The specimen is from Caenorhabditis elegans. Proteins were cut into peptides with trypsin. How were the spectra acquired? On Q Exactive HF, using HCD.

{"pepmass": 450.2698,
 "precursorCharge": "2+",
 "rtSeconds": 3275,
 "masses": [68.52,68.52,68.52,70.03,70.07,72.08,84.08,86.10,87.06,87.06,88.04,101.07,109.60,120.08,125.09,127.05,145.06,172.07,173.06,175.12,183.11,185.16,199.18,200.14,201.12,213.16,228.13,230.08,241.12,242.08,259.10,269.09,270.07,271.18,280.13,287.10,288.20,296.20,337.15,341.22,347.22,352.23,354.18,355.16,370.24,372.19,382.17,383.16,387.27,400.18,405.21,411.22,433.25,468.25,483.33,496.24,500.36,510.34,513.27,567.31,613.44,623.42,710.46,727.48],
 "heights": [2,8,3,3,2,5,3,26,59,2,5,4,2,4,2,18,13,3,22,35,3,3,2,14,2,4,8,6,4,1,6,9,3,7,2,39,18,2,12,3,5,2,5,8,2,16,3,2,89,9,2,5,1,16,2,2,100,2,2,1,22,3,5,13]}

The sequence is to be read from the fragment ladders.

Precursor m/z 450.2698 at 2+ works out to 898.525 Da neutral mass.

y series, C-terminal end first, starting from the mass of water plus a proton (19.018):
y1 175.12: +156.10 = R
y2 288.20: +113.08 = L/I
y3 387.27: +99.07 = V
y4 500.36: +113.09 = L/I
y5 613.44: +113.08 = L/I
y6 727.48: +114.04 = N
Delta (MH+ - last y): 172.05 = possibly D + G

The b series goes from the N-terminus, and its starting value is a proton (1.007):
b2 173.06: +172.05 = possibly D + G
b3 287.10: +114.04 = N
b4 400.18: +113.08 = L/I
b5 513.27: +113.09 = L/I
From: last b ion; to: whole peptide (MH+ - H2O); difference: 368.25 = a gap that this step does not resolve

Combined: [gap 172.05]NLLVLR. These steps give only the mass of each gap. I and L are not distinguished.

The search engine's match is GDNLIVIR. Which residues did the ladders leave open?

Gap 172.05 -> GD (172.048)
The whole peptide comes to 898.524 Da, against 898.525 measured.

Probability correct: 99%
Ions assigned: 72.08 = immonium V | 86.10 = immonium L/I | 87.06 = immonium N | 88.04 = immonium D | 145.06 = a2 | 173.06 = b2 | 175.12 = y1 | 185.16 = internal-IV-CO | 200.14 = internal-NL-CO | 213.16 = internal-IV | 228.13 = internal-NL | 230.08 = internal-DN | 259.10 = a3 | 269.09 = b3-H2O | 270.07 = b3-NH3 | 271.18 = y2-NH3 | 287.10 = b3 | 288.20 = y2 | 341.22 = internal-NLI | 370.24 = y3-NH3 | 372.19 = a4 | 382.17 = b4-H2O | 383.16 = b4-NH3 | 387.27 = y3 | 400.18 = b4 | 483.33 = y4-NH3 | 496.24 = b5-NH3 | 500.36 = y4 | 513.27 = b5 | 613.44 = y5 | 710.46 = y6-NH3 | 727.48 = y6